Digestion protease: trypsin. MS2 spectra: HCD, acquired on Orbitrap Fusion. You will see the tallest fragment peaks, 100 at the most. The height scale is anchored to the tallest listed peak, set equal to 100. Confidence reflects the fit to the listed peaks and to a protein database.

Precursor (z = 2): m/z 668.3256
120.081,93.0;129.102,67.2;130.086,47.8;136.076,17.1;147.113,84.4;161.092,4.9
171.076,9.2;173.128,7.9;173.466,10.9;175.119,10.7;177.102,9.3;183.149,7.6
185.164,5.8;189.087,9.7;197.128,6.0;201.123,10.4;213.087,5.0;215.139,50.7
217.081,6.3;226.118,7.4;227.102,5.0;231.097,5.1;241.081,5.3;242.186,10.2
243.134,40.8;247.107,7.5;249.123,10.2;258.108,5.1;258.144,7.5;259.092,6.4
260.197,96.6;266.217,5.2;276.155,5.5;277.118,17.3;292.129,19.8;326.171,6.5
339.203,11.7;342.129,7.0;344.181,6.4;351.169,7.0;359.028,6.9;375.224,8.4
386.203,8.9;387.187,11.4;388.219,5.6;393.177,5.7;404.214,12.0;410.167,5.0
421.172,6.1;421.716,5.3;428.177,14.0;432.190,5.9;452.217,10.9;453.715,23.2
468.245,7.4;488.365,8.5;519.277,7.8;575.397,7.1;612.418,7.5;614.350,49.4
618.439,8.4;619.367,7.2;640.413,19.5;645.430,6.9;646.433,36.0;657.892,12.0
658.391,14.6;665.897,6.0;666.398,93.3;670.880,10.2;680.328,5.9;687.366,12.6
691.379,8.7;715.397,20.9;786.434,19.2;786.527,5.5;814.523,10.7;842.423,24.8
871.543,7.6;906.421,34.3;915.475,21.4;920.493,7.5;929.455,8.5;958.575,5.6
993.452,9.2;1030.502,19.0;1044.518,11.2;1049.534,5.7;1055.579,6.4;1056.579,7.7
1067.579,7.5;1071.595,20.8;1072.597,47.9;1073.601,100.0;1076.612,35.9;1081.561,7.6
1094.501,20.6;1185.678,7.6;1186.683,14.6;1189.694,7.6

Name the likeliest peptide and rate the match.
SGFEEATPIQEK
Est. probability: 99%

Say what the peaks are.
y(1) at 147.113, y(2) at 276.155, y(3) at 404.214, y(5) at 614.350, y(6) at 715.397, y(7) at 786.434, y(8) at 915.475, y(9) at 1044.518, b(3) at 292.129, b(4) at 421.172, y(1)-H2O at 129.102, y(1)-NH3 at 130.086, y(2)-H2O at 258.144, y(3)-H2O at 386.203, y(3)-NH3 at 387.187, a(4) at 393.177, int PIQ at 339.203, int PIQE at 468.245, imm F at 120.081

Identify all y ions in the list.
y1, y2, y3, y5, y6, y7, y8 and y9.

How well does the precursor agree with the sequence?
With a calculated m/z of 668.3250, the error comes to +0.9 ppm.